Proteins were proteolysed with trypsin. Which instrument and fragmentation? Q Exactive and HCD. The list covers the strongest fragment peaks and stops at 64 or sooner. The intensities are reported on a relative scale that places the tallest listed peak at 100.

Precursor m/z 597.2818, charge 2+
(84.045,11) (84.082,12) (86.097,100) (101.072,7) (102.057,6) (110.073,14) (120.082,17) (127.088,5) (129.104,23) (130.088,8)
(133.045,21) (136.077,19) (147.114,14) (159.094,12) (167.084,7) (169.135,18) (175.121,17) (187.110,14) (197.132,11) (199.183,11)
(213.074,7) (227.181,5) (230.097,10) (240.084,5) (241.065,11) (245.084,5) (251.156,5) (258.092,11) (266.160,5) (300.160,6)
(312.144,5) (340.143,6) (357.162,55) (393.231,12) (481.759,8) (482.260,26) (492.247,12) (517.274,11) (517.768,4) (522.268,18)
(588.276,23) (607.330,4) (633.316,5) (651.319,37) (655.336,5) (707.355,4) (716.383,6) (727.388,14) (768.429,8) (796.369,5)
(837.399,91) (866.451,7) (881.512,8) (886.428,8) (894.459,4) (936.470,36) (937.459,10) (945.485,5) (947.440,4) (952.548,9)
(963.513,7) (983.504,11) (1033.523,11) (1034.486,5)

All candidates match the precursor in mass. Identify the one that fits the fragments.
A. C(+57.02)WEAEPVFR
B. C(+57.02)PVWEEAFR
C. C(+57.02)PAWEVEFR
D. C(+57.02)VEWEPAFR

C(+57.02)PVWEEAFR, listed as B.

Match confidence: 99%
Assigned peaks: y1 (175.12), y3 (393.23), y4 (522.27), y5 (651.32), y6 (837.40), y7 (936.47), y8 (1033.52), b2 (258.09), b3 (357.16), b2-H2O (240.08), a1 (133.05), a2 (230.10), p-H2O²⁺ (588.28), int(PV-CO) (169.14), int(PV) (197.13), immonium E-H2O (84.05), immonium E (102.06), immonium F (120.08), immonium W (159.09)